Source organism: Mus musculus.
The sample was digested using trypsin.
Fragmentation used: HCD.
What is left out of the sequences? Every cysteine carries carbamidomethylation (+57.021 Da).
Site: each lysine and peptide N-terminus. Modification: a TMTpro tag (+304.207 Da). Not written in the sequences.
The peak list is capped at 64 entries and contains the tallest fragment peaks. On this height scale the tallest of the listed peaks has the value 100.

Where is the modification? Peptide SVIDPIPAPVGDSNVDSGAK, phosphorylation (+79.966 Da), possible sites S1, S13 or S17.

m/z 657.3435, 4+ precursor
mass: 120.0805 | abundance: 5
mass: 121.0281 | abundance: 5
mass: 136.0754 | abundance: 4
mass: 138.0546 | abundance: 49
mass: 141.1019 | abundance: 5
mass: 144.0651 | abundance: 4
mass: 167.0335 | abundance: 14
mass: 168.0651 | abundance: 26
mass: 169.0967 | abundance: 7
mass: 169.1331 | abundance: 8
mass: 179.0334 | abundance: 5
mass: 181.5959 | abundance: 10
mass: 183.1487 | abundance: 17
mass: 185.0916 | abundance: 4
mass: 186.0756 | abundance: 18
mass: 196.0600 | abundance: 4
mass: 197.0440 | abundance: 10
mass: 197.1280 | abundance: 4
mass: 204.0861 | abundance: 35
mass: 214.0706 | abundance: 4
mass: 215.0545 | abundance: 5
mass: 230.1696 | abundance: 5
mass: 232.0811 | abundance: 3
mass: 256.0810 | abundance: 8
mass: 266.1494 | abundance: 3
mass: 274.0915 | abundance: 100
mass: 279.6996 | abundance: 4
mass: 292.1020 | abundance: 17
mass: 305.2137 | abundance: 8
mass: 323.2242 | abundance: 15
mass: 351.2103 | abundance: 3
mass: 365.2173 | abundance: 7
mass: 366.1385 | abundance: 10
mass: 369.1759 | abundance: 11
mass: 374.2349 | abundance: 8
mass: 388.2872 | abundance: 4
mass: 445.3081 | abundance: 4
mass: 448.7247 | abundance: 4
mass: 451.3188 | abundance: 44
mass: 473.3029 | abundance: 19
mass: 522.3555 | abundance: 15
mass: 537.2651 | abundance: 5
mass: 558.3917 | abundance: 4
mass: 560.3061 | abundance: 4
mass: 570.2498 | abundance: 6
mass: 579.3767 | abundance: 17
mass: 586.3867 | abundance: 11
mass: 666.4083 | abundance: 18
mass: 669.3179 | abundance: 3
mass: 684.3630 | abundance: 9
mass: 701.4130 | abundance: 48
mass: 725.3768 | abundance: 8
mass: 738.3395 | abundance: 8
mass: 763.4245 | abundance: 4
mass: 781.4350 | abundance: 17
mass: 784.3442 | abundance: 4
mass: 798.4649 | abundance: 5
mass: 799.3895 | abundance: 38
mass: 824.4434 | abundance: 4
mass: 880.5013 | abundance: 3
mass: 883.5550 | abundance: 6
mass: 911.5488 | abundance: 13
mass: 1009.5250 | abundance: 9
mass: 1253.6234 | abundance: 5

So it is S1: S(ph)VIDPIPAPVGDSNVDSGAK. The ion evidence from b3+ at 684.3630, b4+ at 799.3895 and b6+ at 1009.5250 matches a modified S1 and not a modification on S13. S1, not S17, is consistent with y4+ at 666.4083, y5+ at 781.4350 and b4+ at 799.3895.

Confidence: 99%
Interpreted peaks: internal-PAP at 266.15, whole tag at 305.21, internal-PAPV at 365.22, internal-PVGD at 369.18, y1+ at 451.32, b2-H3PO4+ at 473.30, y2+ at 522.36, internal-PAPVGD at 537.27, internal-PVGDSN at 570.25, y3+ at 579.38, b3-H3PO4+ at 586.39, y4+ at 666.41, b3+ at 684.36, b4-H3PO4+ at 701.41, y12++ at 725.38, y5-H2O+ at 763.42, y5+ at 781.44, b5-H3PO4+ at 798.46, b4+ at 799.39, y6+ at 880.50, b6-H3PO4+ at 911.55, b6+ at 1009.53, y10+ at 1253.62